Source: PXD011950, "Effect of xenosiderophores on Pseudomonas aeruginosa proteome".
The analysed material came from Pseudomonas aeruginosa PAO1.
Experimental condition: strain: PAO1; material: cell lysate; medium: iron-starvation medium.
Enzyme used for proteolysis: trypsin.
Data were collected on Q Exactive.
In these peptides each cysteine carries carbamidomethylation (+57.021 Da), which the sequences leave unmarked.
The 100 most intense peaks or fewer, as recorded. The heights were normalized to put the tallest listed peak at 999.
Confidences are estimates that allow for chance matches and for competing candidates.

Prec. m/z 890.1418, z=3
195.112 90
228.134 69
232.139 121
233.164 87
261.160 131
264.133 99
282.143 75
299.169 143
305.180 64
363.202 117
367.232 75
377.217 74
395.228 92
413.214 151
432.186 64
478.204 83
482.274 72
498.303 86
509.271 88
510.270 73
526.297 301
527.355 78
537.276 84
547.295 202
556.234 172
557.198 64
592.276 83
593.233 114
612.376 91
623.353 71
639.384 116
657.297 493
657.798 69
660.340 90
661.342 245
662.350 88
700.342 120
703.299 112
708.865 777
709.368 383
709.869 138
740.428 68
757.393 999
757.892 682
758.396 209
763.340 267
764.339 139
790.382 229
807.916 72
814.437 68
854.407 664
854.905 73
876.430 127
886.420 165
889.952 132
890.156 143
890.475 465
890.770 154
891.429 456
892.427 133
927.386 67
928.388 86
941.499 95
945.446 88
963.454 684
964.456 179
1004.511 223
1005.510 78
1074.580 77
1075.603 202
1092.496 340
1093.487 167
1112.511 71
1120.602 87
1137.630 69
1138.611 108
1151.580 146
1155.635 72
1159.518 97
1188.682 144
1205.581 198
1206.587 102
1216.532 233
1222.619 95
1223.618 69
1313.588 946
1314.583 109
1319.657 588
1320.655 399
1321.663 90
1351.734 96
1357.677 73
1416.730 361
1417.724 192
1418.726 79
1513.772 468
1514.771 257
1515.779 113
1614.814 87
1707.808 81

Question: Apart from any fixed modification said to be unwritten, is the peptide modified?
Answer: Negative.

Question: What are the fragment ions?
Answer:
y4	547.295
y5 +N	661.342
y6 +E	790.382
y8 +LT	1004.511
y9 +F	1151.580
y10 +A	1222.619
y11 +P	1319.657
y11 2+	660.340
y12 +P	1416.730
y12 2+	708.865
y13 +P	1513.772
y13 2+	757.393
y14 +T	1614.814
y14 2+	807.916
b3 +AVQ	299.169
b4 +N	413.214
b5 +I	526.297
b6 +L	639.384
b7 +T	740.428
b9 +NS	941.499
b11 +IT	1155.635
y10-NH3	1205.581
b3-NH3	282.143
b5-NH3	509.271
b11-H2O	1137.630
b11-NH3	1138.611
a5	498.303
int. PP	195.112
int. VQ	228.134
int. PPPA	363.202
int. PPPAF	510.270
int. PPPAFL	623.353
y5 M+1	662.350
y12 2+ M+1	709.368
y12 2+ M+2	709.869
y13 2+ M+1	757.892
y13 2+ M+2	758.396
y8 M+1	1005.510
y10-NH3 M+1	1206.587
y10 M+1	1223.618
y11 M+1	1320.655
y11 M+2	1321.663
y12 M+1	1417.724
y12 M+2	1418.726
y13 M+1	1514.771
y13 M+2	1515.779

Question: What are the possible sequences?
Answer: AVQNILTNSITPPPAFLTENPQFR
How sure: high, 99%
Runners-up: none close
Looks chimeric with: IFFPDASGQPPSLPGGSEWYQAYR, charge 3, m/z 890.76; its peaks: b2 261.160, y4 537.276, y5 700.342, y6 886.420, b9 963.454, y9 1159.518, y10 1216.532, y11 1313.588, b13 1357.677, y15 1707.808